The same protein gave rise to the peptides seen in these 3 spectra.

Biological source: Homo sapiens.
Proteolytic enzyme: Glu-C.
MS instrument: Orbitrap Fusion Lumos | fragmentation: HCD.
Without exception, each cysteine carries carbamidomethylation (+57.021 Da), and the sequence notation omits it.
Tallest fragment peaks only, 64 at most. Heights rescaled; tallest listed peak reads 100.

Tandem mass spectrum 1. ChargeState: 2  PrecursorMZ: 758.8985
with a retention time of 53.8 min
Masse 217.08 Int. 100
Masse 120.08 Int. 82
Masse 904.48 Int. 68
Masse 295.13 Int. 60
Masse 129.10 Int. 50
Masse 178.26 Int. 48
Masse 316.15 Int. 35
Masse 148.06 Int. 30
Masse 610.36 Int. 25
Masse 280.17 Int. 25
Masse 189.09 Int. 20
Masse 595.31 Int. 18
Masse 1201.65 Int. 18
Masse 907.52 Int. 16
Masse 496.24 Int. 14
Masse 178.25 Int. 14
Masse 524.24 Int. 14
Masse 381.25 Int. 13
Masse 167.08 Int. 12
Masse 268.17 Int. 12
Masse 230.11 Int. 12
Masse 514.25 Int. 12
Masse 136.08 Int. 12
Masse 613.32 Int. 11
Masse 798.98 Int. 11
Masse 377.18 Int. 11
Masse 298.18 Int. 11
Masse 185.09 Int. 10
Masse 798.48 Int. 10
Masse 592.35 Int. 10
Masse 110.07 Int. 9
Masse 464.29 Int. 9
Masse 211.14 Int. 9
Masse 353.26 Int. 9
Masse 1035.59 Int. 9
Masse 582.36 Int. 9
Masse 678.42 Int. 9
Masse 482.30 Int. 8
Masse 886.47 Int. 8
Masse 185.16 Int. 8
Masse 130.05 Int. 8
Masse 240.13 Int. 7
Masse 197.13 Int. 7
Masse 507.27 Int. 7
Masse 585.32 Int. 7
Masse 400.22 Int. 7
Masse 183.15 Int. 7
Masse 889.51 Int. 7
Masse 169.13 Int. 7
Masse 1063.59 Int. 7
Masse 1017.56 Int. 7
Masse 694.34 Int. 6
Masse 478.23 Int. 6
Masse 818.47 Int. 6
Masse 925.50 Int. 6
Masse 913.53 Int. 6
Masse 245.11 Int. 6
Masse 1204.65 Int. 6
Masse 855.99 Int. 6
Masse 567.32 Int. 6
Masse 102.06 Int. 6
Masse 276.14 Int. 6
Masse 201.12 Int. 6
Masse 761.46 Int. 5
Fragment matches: 102.06 Imm-E; 120.08 Imm-F; 130.05 y1-H2O; 148.06 y1; 167.08 internal PS-H2O; 169.13 internal VP-CO; 183.15 internal LP-CO; 185.09 internal PS; 189.09 a2; 197.13 internal VP; 201.12 internal SL; 211.14 internal LP; 217.08 b2; 230.11 internal TGA; 268.17 internal PLG; 276.14 internal GAF; 280.17 internal PSL-H2O; 295.13 y2; 298.18 internal PSL; 316.15 b3; 377.18 internal TGAF; 381.25 internal LPLG; 482.30 internal PLGLT; 524.24 y5; 585.32 a6; 595.31 b6-H2O; 613.32 b6; 694.34 y7; 886.47 y9-H2O; 904.48 y9; 1017.56 y10; 1201.65 y12; 1204.65 b13-H2O
Potential peptides:
* SEVPSLPLGLTGAFE [99%]

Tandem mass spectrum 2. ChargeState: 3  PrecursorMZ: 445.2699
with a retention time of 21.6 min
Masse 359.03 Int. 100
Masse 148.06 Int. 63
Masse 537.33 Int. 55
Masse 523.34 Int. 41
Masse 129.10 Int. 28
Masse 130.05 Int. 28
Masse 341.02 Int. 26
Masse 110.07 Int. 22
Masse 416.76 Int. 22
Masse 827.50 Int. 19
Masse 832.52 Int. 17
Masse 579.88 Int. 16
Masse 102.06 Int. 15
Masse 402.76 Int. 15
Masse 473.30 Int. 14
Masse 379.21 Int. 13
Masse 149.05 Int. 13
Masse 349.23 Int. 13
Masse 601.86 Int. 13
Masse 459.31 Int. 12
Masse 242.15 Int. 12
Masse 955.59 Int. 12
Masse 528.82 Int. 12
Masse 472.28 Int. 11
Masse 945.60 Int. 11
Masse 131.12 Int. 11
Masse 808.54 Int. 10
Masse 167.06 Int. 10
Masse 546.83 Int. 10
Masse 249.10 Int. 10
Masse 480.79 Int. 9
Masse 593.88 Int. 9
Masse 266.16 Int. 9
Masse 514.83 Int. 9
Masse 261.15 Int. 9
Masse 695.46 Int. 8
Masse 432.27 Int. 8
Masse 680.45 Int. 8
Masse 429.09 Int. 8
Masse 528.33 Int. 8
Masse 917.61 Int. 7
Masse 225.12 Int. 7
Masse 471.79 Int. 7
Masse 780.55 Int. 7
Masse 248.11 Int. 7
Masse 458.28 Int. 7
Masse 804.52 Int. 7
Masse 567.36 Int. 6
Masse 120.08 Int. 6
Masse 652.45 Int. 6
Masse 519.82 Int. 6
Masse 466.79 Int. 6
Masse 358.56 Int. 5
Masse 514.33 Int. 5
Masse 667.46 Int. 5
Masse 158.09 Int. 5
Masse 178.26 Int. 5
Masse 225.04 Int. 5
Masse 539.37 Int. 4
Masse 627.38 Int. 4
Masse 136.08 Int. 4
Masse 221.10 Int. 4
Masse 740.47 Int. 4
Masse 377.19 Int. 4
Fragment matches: 102.06 Imm-E; 110.07 Imm-H; 130.05 y1-H2O; 148.06 y1; 225.12 b2-NH3; 242.15 b2; 261.15 y2; 379.21 b3; 432.27 b7 2+; 471.79 b8-H2O 2+; 472.28 b8-NH3 2+; 480.79 b8 2+; 528.33 b9-H2O 2+; 528.82 b9-NH3 2+; 537.33 b9 2+; 546.83 y9 2+; 593.88 b10 2+; 601.86 y10-H2O 2+; 627.38 y5; 740.47 y6; 827.50 y7; 955.59 y8
Potential peptides:
* IQHKSIRPLLE [99%]

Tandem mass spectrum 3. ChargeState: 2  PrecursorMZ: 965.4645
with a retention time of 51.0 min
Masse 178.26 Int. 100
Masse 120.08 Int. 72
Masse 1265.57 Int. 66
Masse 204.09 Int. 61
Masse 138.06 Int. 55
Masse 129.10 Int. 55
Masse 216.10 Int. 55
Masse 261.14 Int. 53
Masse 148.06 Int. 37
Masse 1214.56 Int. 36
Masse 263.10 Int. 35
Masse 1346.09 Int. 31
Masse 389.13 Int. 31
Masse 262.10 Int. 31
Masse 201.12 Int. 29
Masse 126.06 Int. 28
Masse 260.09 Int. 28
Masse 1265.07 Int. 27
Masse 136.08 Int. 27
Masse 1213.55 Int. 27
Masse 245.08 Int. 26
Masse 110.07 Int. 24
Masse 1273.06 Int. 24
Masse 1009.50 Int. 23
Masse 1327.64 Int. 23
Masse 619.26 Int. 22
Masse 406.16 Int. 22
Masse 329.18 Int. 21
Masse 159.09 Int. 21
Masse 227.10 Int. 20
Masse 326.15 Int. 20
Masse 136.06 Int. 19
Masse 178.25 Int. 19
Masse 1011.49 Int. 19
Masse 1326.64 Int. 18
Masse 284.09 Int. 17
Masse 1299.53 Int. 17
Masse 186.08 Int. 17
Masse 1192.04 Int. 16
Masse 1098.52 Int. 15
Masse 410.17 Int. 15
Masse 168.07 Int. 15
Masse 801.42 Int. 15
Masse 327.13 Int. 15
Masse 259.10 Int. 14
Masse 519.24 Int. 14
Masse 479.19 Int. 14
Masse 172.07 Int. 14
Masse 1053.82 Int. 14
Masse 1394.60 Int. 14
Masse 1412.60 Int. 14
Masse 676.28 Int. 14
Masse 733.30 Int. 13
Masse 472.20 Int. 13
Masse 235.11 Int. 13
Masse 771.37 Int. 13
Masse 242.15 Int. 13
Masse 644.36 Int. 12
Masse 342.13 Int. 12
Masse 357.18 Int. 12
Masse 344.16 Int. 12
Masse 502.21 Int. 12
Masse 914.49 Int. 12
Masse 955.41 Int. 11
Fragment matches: 120.08 Imm-F; 148.06 y1; 159.09 Imm-W; 235.11 a2; 261.14 y2; 263.10 b2; 326.15 internal QSQ-H2O; 329.18 internal IQS; 344.16 internal QSQ; 357.18 internal DIQ; 410.17 b3; 479.19 b4-H2O; 771.37 b13 2+; 1011.49 b8; 1098.52 b9; 1213.55 b10; 1214.56 b10 M+1; 1326.64 b11; 1327.64 b11 M+1
Potential peptides:
* FDFSWSKISDIQSQLE [99%]

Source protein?
ATP-dependent RNA helicase DDX18 (DDX18, Q9NVP1).

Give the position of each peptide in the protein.
SEVPSLPLGLTGAFE (161-175), IQHKSIRPLLE (205-215), FDFSWSKISDIQSQLE (551-566).

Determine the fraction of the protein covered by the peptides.
42 of 670 residues; coverage 6%.